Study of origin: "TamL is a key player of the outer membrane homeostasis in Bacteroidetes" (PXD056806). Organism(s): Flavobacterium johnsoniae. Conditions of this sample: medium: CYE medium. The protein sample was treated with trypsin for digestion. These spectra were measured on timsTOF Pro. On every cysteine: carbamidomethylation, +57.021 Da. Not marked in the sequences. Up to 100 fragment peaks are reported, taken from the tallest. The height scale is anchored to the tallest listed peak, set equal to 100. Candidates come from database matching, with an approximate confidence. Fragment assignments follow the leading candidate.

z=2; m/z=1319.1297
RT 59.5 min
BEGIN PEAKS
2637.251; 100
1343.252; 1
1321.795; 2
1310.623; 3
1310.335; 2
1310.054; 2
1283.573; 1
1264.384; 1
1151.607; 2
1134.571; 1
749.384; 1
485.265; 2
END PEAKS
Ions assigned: 1151.607 y_11, 485.265 b_4, 749.384 b_6 +YT, 1134.571 y_11-NH3, 1283.573 b_10-NH3, 1310.623 parent-NH3++, 2637.251 parent
Candidate peptides:
  ELKNYTQEYMADQLGVTQAGYSK, 60%
  none of these, 40%